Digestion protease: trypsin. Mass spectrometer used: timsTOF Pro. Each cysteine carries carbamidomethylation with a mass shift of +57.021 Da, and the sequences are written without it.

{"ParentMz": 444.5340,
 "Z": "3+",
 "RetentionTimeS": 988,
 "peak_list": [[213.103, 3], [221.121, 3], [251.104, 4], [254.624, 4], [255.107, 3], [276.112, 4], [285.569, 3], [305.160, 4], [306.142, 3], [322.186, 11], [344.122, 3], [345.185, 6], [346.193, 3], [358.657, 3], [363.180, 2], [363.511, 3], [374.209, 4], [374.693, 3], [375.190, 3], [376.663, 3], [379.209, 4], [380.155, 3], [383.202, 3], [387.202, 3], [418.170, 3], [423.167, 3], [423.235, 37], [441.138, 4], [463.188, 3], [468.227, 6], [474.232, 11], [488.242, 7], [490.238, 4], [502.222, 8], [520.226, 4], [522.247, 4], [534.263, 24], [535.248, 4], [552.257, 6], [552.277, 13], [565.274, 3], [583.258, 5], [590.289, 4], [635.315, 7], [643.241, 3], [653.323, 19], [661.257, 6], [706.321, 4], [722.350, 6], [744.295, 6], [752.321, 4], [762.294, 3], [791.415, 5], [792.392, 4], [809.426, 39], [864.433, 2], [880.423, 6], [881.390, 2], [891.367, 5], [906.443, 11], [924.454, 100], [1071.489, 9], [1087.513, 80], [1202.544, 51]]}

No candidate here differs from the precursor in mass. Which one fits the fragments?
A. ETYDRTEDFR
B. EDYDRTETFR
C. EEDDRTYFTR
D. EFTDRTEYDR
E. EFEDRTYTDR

B, namely EDYDRTETFR. Matches among the b and y ions: 2 for A, 8 for B, 2 for C, 1 for D and 1 for E.

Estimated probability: 99%
Interpreted peaks: 305.16 -> y2-NH3 | 322.19 -> y2 | 423.24 -> y3 | 488.24 -> int(RTET) | 502.22 -> int(DRTE) | 534.26 -> y4-H2O | 535.25 -> y4-NH3 | 552.28 -> y4 | 635.32 -> y5-H2O | 653.32 -> y5 | 661.26 -> b5-H2O | 791.42 -> y6-H2O | 792.39 -> y6-NH3 | 809.43 -> y6 | 906.44 -> y7-H2O | 924.45 -> y7 | 1087.51 -> y8 | 1202.54 -> y9